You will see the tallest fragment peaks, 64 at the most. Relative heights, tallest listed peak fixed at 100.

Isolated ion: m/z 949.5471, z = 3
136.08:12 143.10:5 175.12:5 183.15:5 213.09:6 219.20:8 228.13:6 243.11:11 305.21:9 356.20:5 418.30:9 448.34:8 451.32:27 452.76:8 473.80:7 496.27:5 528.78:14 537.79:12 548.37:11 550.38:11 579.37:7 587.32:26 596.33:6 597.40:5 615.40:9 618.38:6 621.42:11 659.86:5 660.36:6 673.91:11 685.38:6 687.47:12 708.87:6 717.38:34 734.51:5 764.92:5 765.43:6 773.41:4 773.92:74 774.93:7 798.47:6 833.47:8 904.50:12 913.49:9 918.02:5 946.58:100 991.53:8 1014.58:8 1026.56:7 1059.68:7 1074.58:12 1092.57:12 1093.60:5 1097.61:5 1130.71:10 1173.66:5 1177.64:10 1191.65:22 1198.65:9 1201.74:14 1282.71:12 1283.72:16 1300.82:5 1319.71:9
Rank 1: [iTRAQ8plex]-LEASQASTVQNLVAAIPDLAVK[iTRAQ8plex]
Confidence: very strong, 99%
Modified residues: an iTRAQ 8-plex tag on the N-terminus and an iTRAQ 8-plex tag on K22
Precursor mass error: -6.3 ppm
Intensity explained: 41%
Backbone bonds with an ion: 17 of 21
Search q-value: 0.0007
Interpreted peaks:
  946.58 y6
  451.32 y1
  1191.65 b9
  1201.74 y9
  1074.58 b8-H2O
  904.50 b6
  1092.57 b8
  621.42 y3
  550.38 y2
  1130.71 y8
  418.30 b1
  1319.71 b10
  305.21 cleaved tag
  991.53 b7
  833.47 b5
  473.80 y6++
  1059.68 y7
  618.38 b3
  734.51 y4
  496.27 PDLAV internal
  1300.82 y10

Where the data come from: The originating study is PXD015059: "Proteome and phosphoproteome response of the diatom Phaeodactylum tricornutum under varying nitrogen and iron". Origin (species): Phaeodactylum tricornutum. Conditions of this sample: material: cells. Digestion of the proteins employed trypsin. Measured on LTQ Orbitrap Velos.